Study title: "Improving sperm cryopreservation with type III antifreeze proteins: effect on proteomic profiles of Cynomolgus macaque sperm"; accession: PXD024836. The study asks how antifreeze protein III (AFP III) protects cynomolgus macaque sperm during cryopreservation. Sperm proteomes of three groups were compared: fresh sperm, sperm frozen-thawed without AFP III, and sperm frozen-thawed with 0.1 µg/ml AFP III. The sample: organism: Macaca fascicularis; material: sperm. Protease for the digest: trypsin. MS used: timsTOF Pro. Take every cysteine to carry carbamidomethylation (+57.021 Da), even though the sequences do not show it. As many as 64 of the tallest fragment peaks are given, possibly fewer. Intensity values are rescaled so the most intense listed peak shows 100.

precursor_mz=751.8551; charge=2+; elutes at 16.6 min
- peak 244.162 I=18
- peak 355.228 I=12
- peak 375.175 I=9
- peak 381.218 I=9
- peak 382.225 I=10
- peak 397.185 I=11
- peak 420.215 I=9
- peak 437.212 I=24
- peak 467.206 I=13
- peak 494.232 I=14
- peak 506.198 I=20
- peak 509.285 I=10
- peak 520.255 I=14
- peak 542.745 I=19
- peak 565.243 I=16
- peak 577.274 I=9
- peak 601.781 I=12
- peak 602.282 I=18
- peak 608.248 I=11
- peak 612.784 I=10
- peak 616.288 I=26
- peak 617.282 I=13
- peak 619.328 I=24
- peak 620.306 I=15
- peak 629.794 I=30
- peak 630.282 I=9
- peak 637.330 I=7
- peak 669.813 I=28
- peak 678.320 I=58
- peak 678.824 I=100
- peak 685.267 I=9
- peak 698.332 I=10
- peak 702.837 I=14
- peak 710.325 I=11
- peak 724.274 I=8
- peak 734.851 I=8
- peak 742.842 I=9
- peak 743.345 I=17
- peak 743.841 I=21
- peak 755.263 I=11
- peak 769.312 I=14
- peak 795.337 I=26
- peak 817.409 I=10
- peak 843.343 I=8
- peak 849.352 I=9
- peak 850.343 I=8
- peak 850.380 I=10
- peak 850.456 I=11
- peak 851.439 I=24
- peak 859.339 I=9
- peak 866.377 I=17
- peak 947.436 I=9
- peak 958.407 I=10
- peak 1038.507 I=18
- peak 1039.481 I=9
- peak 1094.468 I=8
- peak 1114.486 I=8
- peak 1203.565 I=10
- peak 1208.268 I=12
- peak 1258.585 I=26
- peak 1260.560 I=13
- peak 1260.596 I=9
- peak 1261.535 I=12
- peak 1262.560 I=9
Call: FPGYGMNVQQHPK - 99%
Mods: none
Chemical formula: C68H99N19O18S
Monoisotopic mass: 1501.7136 Da
Error: -12.0 ppm
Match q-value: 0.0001
Measured neutral mass: 1501.696 Da
Peptide ends: one end was not made by the enzyme
Stretches of unproven order: G3-Y4, G5-M6, N7-V8
Ion assignments: 244.162 (y2), 381.218 (y3), 506.198 (int PGYGM), 509.285 (y4), 620.306 (y5-NH3), 629.794 (y11^2), 630.282 (b11^2), 637.330 (y5), 669.813 (b12-H2O^2), 678.320 (y12^2), 678.824 (b12^2), 742.842 (p-H2O^2), 743.345 (p-NH3^2), 743.841 (p-NH3^2 iso1), 849.352 (b8-NH3), 850.456 (y7), 866.377 (b8), 1038.507 (y9), 1258.585 (y11)